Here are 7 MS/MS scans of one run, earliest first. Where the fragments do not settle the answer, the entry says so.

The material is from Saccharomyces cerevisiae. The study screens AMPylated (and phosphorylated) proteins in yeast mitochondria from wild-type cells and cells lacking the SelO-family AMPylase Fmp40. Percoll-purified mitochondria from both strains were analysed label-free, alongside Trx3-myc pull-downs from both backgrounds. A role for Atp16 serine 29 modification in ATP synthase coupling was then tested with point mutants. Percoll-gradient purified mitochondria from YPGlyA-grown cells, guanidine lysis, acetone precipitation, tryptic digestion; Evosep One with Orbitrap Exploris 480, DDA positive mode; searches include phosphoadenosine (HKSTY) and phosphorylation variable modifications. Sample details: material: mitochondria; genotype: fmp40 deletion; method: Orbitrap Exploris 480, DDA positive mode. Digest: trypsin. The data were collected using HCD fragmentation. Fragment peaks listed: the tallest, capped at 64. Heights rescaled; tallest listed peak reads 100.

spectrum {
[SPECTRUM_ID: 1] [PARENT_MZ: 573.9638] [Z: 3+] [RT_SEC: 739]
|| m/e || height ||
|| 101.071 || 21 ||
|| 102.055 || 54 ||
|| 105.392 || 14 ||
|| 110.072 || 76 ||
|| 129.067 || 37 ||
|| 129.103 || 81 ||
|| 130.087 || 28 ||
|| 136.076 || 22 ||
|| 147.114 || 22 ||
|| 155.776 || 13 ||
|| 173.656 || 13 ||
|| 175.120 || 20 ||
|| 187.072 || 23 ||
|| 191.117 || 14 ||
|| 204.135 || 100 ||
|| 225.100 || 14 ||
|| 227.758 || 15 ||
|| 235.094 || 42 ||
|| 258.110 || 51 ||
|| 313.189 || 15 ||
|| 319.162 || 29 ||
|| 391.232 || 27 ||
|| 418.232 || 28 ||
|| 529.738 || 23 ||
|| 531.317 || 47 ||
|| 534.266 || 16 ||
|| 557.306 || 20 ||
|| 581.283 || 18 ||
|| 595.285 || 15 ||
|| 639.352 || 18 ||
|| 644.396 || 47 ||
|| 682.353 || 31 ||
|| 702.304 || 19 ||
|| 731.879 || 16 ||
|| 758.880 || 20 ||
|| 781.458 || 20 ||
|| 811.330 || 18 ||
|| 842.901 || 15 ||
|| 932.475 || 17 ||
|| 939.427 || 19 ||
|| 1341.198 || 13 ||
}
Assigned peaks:
101.071	a2
102.055	imm. E
110.072	imm. H
129.067	b2
129.103	y1-H2O
130.087	y1-NH3
147.114	y1
187.072	int GE
204.135	y2
225.100	int SH
258.110	b3
319.162	y3
391.232	y7++
418.232	y4
529.738	b10-H2O++
531.317	y5
595.285	b11++
644.396	y6
682.353	y12++
731.879	y13++
758.880	b14++
781.458	y7
811.330	b8
939.427	b9
Proposed sequence: AGEVSHDDKHIIVDGK (0.99)

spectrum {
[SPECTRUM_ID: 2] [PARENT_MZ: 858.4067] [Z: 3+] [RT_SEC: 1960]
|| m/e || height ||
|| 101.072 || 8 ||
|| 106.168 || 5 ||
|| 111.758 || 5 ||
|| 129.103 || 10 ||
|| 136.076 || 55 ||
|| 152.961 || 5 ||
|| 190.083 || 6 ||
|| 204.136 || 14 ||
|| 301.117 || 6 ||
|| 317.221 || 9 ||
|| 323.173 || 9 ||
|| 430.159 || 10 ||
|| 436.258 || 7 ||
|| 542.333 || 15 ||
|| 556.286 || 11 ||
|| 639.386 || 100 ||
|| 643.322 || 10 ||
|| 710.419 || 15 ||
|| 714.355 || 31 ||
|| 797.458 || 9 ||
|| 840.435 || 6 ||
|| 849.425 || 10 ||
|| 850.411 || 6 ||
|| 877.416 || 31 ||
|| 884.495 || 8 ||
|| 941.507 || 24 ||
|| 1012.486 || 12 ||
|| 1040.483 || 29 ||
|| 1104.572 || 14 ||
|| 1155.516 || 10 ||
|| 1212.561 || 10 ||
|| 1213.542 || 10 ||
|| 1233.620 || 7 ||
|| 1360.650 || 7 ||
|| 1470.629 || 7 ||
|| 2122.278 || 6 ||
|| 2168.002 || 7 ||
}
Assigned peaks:
101.072	imm. Q
129.103	y1-H2O
136.076	imm. Y
204.136	y2
301.117	int EGN
317.221	y3
323.173	int PPQ
430.159	int N[Deamidated]GQE
436.258	int PPQL
542.333	y5
556.286	b5
639.386	y6
643.322	b6
710.419	y7
714.355	b7
797.458	y8
849.425	a8
877.416	b8
884.495	y9
941.507	y10
1012.486	a9
1040.483	b9
1104.572	y11
1155.516	b10
1233.620	y12
Proposed sequence: REGNVSAYYN[Deamidated]GQEYGSSAPPQLGK (0.90)

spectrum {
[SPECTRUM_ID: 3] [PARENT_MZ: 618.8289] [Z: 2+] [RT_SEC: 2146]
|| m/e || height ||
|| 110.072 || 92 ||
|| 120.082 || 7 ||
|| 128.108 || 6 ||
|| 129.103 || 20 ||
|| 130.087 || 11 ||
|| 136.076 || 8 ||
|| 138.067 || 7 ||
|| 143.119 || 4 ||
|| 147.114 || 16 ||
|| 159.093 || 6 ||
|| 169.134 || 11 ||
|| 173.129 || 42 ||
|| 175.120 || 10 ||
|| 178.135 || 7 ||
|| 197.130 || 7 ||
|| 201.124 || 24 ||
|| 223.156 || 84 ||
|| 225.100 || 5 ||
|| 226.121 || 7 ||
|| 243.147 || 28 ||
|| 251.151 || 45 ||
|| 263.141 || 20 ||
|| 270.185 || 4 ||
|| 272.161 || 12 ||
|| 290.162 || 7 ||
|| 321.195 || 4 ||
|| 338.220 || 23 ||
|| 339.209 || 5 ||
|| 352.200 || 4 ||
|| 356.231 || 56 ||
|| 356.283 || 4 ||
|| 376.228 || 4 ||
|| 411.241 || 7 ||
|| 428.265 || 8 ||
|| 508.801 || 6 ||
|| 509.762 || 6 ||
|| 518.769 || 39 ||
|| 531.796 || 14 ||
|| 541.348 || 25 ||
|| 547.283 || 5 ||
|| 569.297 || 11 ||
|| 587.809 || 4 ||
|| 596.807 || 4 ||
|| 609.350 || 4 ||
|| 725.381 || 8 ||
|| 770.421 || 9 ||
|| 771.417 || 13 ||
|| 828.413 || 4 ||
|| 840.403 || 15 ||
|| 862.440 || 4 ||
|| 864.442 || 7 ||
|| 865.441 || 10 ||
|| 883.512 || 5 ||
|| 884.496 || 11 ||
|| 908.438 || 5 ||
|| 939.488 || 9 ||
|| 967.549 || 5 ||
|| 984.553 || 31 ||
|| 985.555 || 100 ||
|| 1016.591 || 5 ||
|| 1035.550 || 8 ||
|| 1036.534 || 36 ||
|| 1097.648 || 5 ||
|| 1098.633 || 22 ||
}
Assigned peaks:
129.103	y1-H2O
130.087	y1-NH3
147.114	y1
173.129	a2
201.124	b2
270.185	a3
509.762	y10-H2O++
518.769	y10++
569.297	b6
725.381	y7
840.403	y8
939.488	y9
1036.534	y10
Proposed sequence: VTPVDGLEGTVK, carrying a sodium ion in place of a proton (+21.982 Da) at an undetermined site (0.90)

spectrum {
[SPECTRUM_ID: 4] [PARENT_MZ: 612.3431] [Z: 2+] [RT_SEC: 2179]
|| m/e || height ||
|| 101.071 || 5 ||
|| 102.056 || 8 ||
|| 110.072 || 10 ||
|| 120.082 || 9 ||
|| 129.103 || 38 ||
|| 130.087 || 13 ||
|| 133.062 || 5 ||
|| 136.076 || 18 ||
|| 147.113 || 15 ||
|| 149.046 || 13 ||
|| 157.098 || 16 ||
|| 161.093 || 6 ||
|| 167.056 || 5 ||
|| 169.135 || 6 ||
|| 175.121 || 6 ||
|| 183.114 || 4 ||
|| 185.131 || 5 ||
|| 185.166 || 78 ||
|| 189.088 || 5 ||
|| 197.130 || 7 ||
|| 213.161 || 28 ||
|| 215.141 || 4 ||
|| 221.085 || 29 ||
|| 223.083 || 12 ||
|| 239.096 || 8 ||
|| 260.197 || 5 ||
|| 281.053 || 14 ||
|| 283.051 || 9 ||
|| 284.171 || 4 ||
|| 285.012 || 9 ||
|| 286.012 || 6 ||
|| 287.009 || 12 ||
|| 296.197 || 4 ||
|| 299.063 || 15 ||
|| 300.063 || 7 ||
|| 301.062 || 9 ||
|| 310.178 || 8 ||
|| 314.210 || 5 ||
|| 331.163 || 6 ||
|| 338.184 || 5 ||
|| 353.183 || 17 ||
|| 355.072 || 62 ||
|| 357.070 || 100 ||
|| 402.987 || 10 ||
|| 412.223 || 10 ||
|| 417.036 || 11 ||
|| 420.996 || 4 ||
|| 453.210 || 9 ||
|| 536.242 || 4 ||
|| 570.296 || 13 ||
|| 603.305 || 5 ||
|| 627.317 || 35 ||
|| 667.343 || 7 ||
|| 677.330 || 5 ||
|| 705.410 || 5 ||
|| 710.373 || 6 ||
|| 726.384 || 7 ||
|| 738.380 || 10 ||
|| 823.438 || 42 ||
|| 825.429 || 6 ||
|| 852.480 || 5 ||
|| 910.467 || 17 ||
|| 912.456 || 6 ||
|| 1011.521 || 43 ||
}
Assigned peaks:
129.103	y1-H2O
130.087	y1-NH3
136.076	imm. Y
147.113	y1
185.166	a2
213.161	b2
296.197	b3-H2O
310.178	y2
314.210	b3
412.223	y7++
570.296	y4
627.317	y5
677.330	int PVGPYY
726.384	y6
823.438	y7
910.467	y8
1011.521	y9
Proposed sequence: VITSPVGPYYK (0.99)

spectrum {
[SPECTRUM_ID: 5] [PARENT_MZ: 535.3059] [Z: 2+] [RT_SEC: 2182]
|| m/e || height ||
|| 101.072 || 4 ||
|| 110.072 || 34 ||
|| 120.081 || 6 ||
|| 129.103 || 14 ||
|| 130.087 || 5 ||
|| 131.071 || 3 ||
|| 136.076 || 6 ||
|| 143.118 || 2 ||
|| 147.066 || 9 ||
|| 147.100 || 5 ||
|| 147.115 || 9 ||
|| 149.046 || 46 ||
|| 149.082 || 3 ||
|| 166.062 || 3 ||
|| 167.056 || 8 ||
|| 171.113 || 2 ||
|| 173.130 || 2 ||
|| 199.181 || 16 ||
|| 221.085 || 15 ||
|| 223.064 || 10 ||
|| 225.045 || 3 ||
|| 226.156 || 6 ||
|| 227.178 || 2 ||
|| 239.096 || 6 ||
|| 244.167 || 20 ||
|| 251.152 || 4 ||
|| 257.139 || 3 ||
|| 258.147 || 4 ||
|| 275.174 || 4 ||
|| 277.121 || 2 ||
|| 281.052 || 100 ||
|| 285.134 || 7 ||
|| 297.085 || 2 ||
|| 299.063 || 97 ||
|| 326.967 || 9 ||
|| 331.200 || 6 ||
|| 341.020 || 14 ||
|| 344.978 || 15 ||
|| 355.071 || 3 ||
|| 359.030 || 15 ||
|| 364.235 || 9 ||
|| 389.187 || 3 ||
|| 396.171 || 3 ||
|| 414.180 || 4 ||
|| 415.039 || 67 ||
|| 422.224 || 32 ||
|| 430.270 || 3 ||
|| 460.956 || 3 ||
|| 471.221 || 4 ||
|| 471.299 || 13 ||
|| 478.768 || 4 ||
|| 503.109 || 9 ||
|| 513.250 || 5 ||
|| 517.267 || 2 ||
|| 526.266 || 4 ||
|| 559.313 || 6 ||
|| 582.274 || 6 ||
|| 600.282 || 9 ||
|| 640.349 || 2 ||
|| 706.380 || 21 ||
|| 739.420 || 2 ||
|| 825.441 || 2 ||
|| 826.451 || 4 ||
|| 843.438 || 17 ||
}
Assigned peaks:
110.072	imm. H
120.081	imm. F
129.103	y1-H2O
130.087	y1-NH3
147.115	y1
199.181	a2
226.156	y2-H2O
227.178	b2
244.167	y2
331.200	y3
364.235	b3
396.171	int HFE-H2O
414.180	int HFE
422.224	y7++
430.270	y4
478.768	y8++
513.250	int HFEV
559.313	y5
640.349	b5
706.380	y6
739.420	b6
825.441	y7-H2O
826.451	b7
843.438	y7
Proposed sequence: IIHFEVSPK (0.99)

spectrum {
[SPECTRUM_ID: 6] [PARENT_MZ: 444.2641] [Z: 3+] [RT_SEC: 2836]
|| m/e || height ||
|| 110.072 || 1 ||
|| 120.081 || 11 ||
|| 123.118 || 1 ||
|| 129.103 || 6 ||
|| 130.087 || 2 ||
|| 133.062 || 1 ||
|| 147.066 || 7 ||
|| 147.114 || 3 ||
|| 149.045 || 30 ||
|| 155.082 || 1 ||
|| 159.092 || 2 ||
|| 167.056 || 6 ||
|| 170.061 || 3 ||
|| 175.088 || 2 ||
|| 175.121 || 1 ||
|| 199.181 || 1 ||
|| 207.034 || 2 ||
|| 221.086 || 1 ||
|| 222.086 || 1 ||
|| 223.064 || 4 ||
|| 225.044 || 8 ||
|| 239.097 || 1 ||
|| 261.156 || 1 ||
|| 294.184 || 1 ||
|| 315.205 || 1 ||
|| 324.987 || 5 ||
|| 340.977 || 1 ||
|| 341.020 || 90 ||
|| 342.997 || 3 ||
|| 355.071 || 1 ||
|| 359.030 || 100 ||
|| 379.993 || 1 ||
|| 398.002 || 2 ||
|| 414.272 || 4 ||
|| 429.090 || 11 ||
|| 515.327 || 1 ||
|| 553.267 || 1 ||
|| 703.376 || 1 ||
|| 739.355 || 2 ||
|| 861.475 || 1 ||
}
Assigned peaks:
120.081	imm. F
129.103	y1-H2O
130.087	y1-NH3
147.114	y1
414.272	y4
515.327	y5
703.376	b6
Proposed sequence: KLEFANLTPGLK (0.65)

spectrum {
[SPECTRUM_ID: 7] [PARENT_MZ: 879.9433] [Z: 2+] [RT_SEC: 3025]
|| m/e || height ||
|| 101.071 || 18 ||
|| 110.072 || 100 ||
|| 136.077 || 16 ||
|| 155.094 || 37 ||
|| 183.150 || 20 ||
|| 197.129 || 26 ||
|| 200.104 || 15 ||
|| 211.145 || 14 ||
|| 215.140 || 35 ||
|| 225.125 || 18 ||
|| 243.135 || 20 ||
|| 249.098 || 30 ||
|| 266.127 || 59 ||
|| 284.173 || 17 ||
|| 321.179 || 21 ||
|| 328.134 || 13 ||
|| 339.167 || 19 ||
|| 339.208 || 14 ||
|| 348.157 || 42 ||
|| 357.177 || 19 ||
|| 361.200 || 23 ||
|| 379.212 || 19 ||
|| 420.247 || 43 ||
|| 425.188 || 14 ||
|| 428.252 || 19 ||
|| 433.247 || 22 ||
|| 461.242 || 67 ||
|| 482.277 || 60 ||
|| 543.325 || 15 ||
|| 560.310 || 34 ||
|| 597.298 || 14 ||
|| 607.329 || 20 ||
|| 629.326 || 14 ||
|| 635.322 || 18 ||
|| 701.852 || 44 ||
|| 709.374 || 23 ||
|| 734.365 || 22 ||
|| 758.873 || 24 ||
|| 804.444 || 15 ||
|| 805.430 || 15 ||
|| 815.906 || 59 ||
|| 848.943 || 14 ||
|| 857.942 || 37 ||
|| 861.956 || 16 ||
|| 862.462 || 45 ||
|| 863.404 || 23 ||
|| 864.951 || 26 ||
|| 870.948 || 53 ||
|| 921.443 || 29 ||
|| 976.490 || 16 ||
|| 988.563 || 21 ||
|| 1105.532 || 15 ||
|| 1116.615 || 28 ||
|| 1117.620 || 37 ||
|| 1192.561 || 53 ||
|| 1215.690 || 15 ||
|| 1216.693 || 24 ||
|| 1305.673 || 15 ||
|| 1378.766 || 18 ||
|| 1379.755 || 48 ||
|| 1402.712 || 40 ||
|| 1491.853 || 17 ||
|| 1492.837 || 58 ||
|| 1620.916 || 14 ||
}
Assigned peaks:
110.072	imm. H
215.140	a2
225.125	b2-H2O
243.135	b2
284.173	y2
339.167	b3-H2O
357.177	b3
482.277	y4
597.298	y5
701.852	y12++
734.365	y6
758.873	y13++
863.404	y7
870.948	precursor-H2O++
976.490	y8
1105.532	y9
1192.561	y10
1402.712	y12
Proposed sequence: EINPLSEIEHDPTHK (0.99)